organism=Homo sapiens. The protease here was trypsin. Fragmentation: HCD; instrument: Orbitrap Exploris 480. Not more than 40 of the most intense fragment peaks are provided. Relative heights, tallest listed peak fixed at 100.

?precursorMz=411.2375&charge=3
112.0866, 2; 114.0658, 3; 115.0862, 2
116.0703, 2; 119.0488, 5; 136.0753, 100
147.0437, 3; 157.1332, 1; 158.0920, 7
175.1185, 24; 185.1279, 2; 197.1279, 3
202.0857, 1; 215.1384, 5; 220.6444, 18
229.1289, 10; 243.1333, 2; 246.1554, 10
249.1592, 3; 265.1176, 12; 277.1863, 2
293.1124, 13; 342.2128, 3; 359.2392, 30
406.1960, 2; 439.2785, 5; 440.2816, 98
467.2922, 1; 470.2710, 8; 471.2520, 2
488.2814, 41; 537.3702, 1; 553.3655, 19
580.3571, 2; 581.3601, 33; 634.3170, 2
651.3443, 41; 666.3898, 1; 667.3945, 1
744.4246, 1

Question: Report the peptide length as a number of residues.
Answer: A total of 7 residues.

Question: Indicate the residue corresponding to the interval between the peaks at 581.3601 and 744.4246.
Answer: The gap comes to 163.0645. The residue that fits is tyrosine (Y), residue mass 163.0633.

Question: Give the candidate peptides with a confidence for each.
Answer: (+304.21)-YLYEIAR
Confidence: near certain, 99%
Close rivals: -

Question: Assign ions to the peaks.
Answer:
ion	m/z
y1	175.1185
y2	246.1554
y3	359.2392
y4	488.2814
y5	651.3443
b2	581.3601
b3	744.4246
y1-NH3	158.0920
y2-NH3	229.1289
y3-NH3	342.2128
y4-H2O	470.2710
y4-NH3	471.2520
y5-NH3	634.3170
a1	440.2816
a2	553.3655
int(IA-CO)	157.1332
int(IA)	185.1279
int(EI-CO)	215.1384
int(EI)	243.1333
int(YE-CO)	265.1176
int(YE)	293.1124
int(LYE)	406.1960
imm(R-NH3)	112.0866
imm(Y)	136.0753